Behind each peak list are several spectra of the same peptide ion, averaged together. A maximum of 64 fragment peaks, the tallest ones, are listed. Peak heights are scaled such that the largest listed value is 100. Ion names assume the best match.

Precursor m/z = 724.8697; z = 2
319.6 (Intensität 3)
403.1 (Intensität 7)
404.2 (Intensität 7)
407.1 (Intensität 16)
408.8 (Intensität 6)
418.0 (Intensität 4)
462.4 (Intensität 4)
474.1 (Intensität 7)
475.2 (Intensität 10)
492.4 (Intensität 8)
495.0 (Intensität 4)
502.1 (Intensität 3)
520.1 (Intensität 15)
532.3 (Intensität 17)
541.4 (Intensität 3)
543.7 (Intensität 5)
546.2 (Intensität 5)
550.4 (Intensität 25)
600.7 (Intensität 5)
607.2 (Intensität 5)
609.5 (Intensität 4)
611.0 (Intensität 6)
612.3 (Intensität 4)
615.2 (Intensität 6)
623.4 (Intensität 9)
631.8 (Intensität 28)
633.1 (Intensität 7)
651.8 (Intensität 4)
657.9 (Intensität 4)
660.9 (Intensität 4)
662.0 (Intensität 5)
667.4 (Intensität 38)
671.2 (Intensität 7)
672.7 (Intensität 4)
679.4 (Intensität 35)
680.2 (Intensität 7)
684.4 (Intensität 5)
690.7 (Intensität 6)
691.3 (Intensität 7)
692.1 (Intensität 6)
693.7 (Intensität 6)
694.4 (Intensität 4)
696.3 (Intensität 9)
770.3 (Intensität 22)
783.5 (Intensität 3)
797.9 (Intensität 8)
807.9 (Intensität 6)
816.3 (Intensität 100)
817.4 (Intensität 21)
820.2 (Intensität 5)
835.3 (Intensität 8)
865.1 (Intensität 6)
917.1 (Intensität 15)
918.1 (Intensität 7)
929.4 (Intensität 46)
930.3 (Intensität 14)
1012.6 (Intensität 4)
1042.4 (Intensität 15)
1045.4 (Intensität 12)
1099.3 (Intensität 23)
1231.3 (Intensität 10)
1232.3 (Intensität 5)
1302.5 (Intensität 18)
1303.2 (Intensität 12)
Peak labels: 404.2 y_3 +WAK, 532.3 y_4 +Q, 679.4 y_5 +F, 816.3 y_6 +H, 408.8 y_6 2+, 929.4 y_7 +I, 1042.4 y_8 +L, 1099.3 y_9 +G, 550.4 y_9 2+, 631.8 y_10 2+ +Y, 667.4 y_11 2+ +A, 407.1 b_4, 520.1 b_5 +L, 633.1 b_6 +I, 770.3 b_7 +H, 917.1 b_8 +F, 1045.4 b_9 +Q, 1231.3 b_10 +W, 1302.5 b_11 +A, 502.1 b_5-H2O, 615.2 b_6-H2O, 817.4 y_6 13C, 918.1 b_8 13C, 930.3 y_7 13C, 1232.3 b_10 13C
Putative IDs:
#1 DAYGLIHFQWAK, probability 0.99
Monoisotopic mass: 1447.7248 Da; Explained intensity: 70%; From protein: Proteasomal ubiquitin receptor ADRM1 homolog rpn1301 (rpn1301, Q9Y7Y6); Location: 34-45; Order not fixed by the main ion series: none

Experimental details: The material is from Schizosaccharomyces pombe. Fragmentation technique: CID. Low-resolution MS/MS; allow 0.5 m/z on fragment masses.